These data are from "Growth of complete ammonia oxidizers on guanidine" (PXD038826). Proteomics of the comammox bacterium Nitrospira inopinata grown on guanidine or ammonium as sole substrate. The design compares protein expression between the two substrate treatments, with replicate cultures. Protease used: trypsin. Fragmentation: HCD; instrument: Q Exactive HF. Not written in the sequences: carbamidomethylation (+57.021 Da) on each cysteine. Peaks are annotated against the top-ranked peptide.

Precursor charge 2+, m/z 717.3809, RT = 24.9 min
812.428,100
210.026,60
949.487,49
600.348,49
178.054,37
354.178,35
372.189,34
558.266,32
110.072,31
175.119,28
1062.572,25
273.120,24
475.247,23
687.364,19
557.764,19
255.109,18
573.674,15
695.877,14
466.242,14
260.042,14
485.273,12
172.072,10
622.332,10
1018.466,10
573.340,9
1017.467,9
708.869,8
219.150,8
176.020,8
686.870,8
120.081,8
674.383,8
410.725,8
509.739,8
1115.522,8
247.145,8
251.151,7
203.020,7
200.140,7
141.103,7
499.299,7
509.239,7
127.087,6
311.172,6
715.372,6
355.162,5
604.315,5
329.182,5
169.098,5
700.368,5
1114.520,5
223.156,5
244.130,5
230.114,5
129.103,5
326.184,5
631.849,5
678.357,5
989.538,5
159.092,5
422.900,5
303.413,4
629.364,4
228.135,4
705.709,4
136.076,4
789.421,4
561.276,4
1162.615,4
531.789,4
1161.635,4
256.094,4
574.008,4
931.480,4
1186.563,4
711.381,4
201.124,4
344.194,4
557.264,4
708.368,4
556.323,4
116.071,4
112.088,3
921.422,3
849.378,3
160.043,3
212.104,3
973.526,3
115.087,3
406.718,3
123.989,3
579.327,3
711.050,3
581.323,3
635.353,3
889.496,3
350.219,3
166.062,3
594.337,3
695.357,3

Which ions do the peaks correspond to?
175.119 y_1 +R | 499.299 y_4 +PQV | 600.348 y_5 +T | 715.372 y_6 +D | 812.428 y_7 +P | 406.718 y_7++ | 949.487 y_8 +H | 475.247 y_8++ | 1062.572 y_9 +I | 531.789 y_9++ | 1161.635 y_10 +V | 581.323 y_10++ | 631.849 y_11++ +T | 172.072 b_1 +[Carbamyl]-Q | 273.120 b_2 +T | 372.189 b_3 +V | 485.273 b_4 +I | 622.332 b_5 +H | 931.480 y_8-H2O | 466.242 y_8-H2O++ | 255.109 b_2-H2O | 256.094 b_2-NH3 | 354.178 b_3-H2O | 355.162 b_3-NH3 | 604.315 b_5-H2O | 344.194 a_3 | 594.337 a_5 | 708.368 prec-H2O++ | 708.869 prec-NH3++ | 200.140 internal QV-CO | 201.124 internal TV | 223.156 internal IH-CO | 228.135 internal QV | 251.151 internal IH | 350.219 internal VIH | 110.072 immonium H | 112.088 immonium R-NH3

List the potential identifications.
[Carbamyl]-QTVIHPDTPQVR - very likely

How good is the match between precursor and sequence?
Calc. m/z 717.3784, error +3.5 ppm.

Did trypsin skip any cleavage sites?
Count: 0.